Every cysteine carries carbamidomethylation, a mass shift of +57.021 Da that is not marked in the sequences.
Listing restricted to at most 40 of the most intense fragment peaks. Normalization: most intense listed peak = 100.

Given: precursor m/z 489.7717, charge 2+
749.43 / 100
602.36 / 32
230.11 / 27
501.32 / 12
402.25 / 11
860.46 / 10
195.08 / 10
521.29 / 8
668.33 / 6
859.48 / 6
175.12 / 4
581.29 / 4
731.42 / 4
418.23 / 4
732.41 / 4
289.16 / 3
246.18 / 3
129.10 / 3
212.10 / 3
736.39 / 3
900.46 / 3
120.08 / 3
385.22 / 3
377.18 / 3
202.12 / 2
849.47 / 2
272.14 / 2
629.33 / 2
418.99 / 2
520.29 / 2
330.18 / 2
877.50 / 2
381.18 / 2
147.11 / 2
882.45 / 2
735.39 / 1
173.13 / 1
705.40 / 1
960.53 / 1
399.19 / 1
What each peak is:
175.12	y1+
289.16	y2+
402.25	y3+
501.32	y4+
602.36	y5+
749.43	y6+
877.50	y7+
230.11	b2+
377.18	b3+
272.14	y2-NH3+
385.22	y3-NH3+
731.42	y6-H2O+
732.41	y6-NH3+
859.48	y7-H2O+
860.46	y7-NH3+
212.10	b2-H2O+
202.12	a2+
120.08	imm(F)
Proposed peptides:
1. TQFTVLNR	secure, 99%
Monoisotopic mass: 977.5294 Da; Precursor mass error: -0.6 ppm; Cleavages seen: 7 of 7; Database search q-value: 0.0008; Observed mass: 977.529 Da; Residues the ladder does not order: none

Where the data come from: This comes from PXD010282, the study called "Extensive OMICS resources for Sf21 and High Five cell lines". Species in the dataset: Spodoptera frugiperda and Trichoplusia ni. Sample conditions: strain: High Five; material: cells; extract: tryptic peptides, high pH reversed-phase prefractionated; method: MaxQuant Andromeda peak list, HCD FTMS. Proteolysis was carried out with trypsin. Note that fragments of known charge are reported as if singly charged.